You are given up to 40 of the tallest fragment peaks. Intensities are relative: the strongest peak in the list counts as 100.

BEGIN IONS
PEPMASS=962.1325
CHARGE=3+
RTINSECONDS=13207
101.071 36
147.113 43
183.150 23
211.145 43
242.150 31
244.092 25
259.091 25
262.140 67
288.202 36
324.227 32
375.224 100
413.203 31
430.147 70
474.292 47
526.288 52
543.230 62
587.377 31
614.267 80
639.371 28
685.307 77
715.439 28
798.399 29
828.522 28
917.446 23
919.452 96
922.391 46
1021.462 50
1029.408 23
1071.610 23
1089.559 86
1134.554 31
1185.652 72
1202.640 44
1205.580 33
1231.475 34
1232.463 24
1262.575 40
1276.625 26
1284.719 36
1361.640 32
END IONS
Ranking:
- VNGGTDEENGEELQQVNNELQLVLDK (90%)
PTMs: none
Chemical formula: C119H194N34O49
Theoretical neutral mass: 2883.3734 Da
Matched intensity: 31%
Species: Homo sapiens
Neutral mass: 2883.376 Da
Stretches of unproven order: V1-E12, L13-Q15, N18-E19
Marked peaks: [(101.07, "immonium Q"), (147.11, "y1"), (262.14, "y2"), (375.22, "y3"), (474.29, "y4"), (587.38, "y5"), (715.44, "y6"), (828.52, "y7"), (1071.61, "y9"), (1185.65, "y10"), (1231.48, "b12"), (1284.72, "y11")]

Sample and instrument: Sample species: Homo sapiens. Sample details: material: cell line; strain: SKOV3IP1. Proteolysis: trypsin. Fragmentation = HCD.